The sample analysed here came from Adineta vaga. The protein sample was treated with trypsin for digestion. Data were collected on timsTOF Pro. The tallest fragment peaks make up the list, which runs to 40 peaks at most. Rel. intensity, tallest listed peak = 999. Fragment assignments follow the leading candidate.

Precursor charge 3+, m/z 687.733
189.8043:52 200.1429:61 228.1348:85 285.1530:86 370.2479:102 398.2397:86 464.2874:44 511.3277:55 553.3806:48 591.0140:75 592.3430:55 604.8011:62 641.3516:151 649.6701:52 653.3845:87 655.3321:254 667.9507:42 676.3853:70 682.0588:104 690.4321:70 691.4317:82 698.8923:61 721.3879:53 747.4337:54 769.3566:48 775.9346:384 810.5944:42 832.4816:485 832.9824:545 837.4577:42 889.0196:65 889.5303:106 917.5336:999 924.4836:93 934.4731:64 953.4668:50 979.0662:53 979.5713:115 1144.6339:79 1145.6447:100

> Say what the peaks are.
a2 200.1429, b2 228.1348, b3 285.1530, a4 370.2479, b4 398.2397, y4 464.2874, b5 511.3277, y5 592.3430, y11^2 641.3516, precursor-17^3 682.0588, y6 721.3879, y13^2 747.4337, y14^2 775.9346, y15^2 832.4816, y15^2 M+1 832.9824, y16^2 889.0196, y17^2 917.5336, y10 1144.6339, y10 M+1 1145.6447

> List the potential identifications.
NIGIIGVLHPNVIEQFGLK - 99%

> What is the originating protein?
Phenylalanine--tRNA ligase beta subunit (JYZ213_LOCUS12280, A0A814BUM4, Adineta steineri), residues 562 to 580; number of other genes with the same peptide: 5.

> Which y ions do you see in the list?
y4, y5, y6, y10, y11, y13, y14, y15, y16 and y17.